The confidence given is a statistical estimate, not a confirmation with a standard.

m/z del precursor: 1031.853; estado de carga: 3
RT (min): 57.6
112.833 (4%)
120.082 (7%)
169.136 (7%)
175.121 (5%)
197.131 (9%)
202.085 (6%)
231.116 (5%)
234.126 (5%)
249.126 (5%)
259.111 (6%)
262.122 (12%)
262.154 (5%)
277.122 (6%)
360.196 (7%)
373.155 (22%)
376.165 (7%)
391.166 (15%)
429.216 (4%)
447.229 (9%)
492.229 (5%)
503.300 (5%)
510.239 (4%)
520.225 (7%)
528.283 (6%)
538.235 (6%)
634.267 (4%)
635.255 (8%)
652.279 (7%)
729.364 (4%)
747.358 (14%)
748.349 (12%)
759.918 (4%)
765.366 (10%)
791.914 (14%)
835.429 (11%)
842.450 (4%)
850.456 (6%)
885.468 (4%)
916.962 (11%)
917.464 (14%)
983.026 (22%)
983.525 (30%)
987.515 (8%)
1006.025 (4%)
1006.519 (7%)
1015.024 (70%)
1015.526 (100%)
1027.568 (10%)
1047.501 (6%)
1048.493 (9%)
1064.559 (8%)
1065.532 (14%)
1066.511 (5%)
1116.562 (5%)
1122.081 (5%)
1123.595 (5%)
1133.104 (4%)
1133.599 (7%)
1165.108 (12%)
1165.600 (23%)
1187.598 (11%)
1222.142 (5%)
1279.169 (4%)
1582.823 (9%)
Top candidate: EFNFNISNVPVYSPNAIAEHSM(+15.99)IQLSR
How sure: 0.99
Close rivals: none close
Molecular formula: C137H209N37O43S
Intensity explained: 87%
Bond coverage: 17 of 26
Fragment assignments:
120.08 → F immonium
169.14 → internal-VP-CO
175.12 → y_1
197.13 → internal-VP
202.09 → internal-SN
234.13 → internal-FN-CO
249.13 → a_2
259.11 → b_2-H2O
262.12 → internal-FN
262.15 → y_2
277.12 → b_2
360.20 → internal-PVY
373.16 → b_3-H2O
376.17 → internal-NFN
391.17 → b_3
429.22 → internal-NISN
447.23 → internal-PVYS
503.30 → y_4
510.24 → a_4
520.23 → b_4-H2O
538.24 → b_4
634.27 → b_5-H2O
635.26 → b_5-NH3
652.28 → b_5
747.36 → b_6-H2O
759.92 → y_14-CH4SO^2+
765.37 → b_6
791.91 → y_14^2+
835.43 → y_15^2+
850.46 → y_7
916.96 → y_16^2+
917.46 → y_16^2+ 13C
983.03 → y_18-CH4SO^2+
983.53 → y_18-CH4SO^2+ 13C
987.52 → y_8
1006.03 → y_18-H2O^2+
1006.52 → y_18-NH3^2+
1015.02 → y_18^2+
1015.53 → y_18^2+ 13C
1047.50 → b_9-H2O
1048.49 → b_9-NH3
1064.56 → y_19^2+
1116.56 → y_9
1123.60 → y_10-CH4SO
1133.10 → y_21-CH4SO^2+
1133.60 → y_21-CH4SO^2+ 13C
1165.11 → y_21^2+
1165.60 → y_21^2+ 13C
1187.60 → y_10
1582.82 → y_14

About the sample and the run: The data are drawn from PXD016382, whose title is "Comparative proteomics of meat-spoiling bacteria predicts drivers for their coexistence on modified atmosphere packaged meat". Sample conditions: material: bacterial cells; medium: meat simulation medium; time: exponential growth phase. Proteolysis: trypsin. Spectra were acquired by HCD fragmentation; the instrument was Q Exactive HF-X.